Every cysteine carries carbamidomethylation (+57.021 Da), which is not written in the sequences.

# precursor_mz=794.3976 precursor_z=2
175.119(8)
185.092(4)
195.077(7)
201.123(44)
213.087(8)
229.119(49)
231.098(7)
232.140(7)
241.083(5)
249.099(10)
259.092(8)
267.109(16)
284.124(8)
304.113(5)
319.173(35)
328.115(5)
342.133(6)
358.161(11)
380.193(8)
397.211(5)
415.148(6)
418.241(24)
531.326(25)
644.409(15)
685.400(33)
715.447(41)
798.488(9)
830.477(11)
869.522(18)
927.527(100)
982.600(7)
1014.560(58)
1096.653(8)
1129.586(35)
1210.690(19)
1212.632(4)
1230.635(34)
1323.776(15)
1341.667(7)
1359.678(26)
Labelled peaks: 175.12 [y1 +R], 232.14 [y2 +G], 319.17 [y3 +S], 418.24 [y4 +V], 531.33 [y5 +L], 644.41 [y6 +L], 715.45 [y7 +A], 830.48 [y8 +D], 927.53 [y9 +P], 1014.56 [y10 +S], 1129.59 [y11 +D], 1230.64 [y12 +T], 1359.68 [y13 +E], 229.12 [b2 +VE], 358.16 [b3 +E], 1212.63 [y12-H2O], 1341.67 [y13-H2O], 201.12 [a2], 185.09 [SP internal], 213.09 [PD internal], 231.10 [ET internal], 241.08 [EE-H2O internal], 259.09 [EE internal], 284.12 [PDA internal], 304.11 [TDS internal], 397.21 [PDAL internal], 415.15 [DSPD internal]
Assignment: VEETDSPDALLVSGR
Confidence: 99%
Mass error: +1.2 ppm | Cleavages seen: 13 of 14 | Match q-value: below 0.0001 | Order not fixed by the main ion series: V1-E2

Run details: Material from Moorella thermoacetica ATCC 39073 was analysed. Recorded for this sample: strain: ATCC 39073. Digest: trypsin. How were the spectra acquired? On Orbitrap Fusion Lumos, using HCD.